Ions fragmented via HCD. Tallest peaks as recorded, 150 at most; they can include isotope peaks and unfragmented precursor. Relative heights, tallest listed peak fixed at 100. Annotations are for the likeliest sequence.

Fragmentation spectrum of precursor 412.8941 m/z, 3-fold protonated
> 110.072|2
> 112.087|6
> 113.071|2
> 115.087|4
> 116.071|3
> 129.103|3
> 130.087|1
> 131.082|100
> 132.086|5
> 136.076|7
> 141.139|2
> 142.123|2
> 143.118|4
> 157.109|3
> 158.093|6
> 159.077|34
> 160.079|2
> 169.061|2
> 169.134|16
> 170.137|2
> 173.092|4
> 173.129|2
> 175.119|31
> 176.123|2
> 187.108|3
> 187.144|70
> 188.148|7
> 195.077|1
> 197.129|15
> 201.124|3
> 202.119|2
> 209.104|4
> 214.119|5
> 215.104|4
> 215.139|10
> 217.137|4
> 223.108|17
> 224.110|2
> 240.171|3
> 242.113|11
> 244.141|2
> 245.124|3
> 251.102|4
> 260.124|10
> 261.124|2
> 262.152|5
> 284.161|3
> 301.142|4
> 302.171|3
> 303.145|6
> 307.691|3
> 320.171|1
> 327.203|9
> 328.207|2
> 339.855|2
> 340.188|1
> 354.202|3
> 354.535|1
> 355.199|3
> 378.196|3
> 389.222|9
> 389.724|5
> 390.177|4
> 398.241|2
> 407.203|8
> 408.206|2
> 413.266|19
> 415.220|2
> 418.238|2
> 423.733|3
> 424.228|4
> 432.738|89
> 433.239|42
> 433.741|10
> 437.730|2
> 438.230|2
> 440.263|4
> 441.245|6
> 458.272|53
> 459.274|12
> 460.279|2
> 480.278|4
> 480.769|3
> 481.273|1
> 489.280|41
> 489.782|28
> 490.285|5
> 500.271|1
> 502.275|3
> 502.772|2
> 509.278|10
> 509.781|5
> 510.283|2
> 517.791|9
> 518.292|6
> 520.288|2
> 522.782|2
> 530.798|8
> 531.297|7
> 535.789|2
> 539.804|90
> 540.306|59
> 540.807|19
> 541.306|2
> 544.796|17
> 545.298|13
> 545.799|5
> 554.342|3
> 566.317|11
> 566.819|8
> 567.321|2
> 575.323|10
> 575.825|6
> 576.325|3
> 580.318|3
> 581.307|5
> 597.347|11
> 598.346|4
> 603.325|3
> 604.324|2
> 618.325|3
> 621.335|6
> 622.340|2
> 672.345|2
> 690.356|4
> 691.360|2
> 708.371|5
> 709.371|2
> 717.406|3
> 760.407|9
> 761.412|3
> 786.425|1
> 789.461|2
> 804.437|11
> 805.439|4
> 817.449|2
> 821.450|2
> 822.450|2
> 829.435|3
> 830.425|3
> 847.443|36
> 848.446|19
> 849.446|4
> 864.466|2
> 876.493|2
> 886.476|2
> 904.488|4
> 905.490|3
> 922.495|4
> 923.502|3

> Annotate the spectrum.
175.12 is y1, 262.15 is y2, 458.27 is y4, 307.69 is y5²⁺, 389.22 is y6²⁺, 864.47 is y7, 432.74 is y7²⁺, 489.28 is y8²⁺, 539.80 is y9²⁺, 575.32 is y10²⁺, 159.08 is b2, 260.12 is b3, 157.11 is y1-H2O, 158.09 is y1-NH3, 244.14 is y2-H2O, 245.12 is y2-NH3, 440.26 is y4-H2O, 441.25 is y4-NH3, 597.35 is y5-NH3, 760.41 is y6-NH3, 847.44 is y7-NH3, 423.73 is y7-H2O²⁺, 424.23 is y7-NH3²⁺, 480.28 is y8-H2O²⁺, 480.77 is y8-NH3²⁺, 530.80 is y9-H2O²⁺, 566.32 is y10-H2O²⁺, 242.11 is b3-H2O, 355.20 is b4-H2O, 522.78 is b10-H2O²⁺, 131.08 is a2, 169.13 is int. PV-CO, 173.09 is int. AT, 173.13 is int. IS-CO, 187.11 is int. VS, 187.14 is int. TI-CO, 197.13 is int. PV, 201.12 is int. IS, 215.14 is int. TI, 223.11 is int. SY-CO, 251.10 is int. SY, 284.16 is int. PVS, 302.17 is int. TIS, 320.17 is int. YR, 407.20 is int. SYR, 520.29 is int. ISYR, 112.09 is R-NH3 immonium, 136.08 is Y immonium, 132.09 is a2 isotope, 160.08 is b2 isotope, 170.14 is int. PV-CO isotope, 176.12 is y1 isotope, 188.15 is int. TI-CO isotope, 224.11 is int. SY-CO isotope, 389.72 is y6²⁺ isotope, 408.21 is int. SYR isotope, 433.24 is y7²⁺ isotope, 433.74 is y7²⁺ 2nd isotope, 459.27 is y4 isotope, 460.28 is y4 2nd isotope, 481.27 is y8-NH3²⁺ isotope, 489.78 is y8²⁺ isotope, 490.29 is y8²⁺ 2nd isotope, 531.30 is y9-H2O²⁺ isotope, 540.31 is y9²⁺ isotope, 540.81 is y9²⁺ 2nd isotope, 541.31 is y9²⁺ 3rd isotope, 566.82 is y10-H2O²⁺ isotope, 567.32 is y10-H2O²⁺ 2nd isotope, 575.83 is y10²⁺ isotope, 576.33 is y10²⁺ 2nd isotope, 598.35 is y5-NH3 isotope, 761.41 is y6-NH3 isotope, 848.45 is y7-NH3 isotope, 849.45 is y7-NH3 2nd isotope

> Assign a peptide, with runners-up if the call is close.
SATISYRPVSR (high)

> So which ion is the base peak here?
The ion observed at m/z 131.082 is a2. It represents the first 2 residues (SA), charge 1+, minus CO.

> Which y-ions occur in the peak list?
y1, y2, y4, y5, y6, y7, y8, y9 and y10.

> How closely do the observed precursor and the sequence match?
The expected m/z is 412.8947, making the error -1.4 ppm.

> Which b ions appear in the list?
b2 and b3.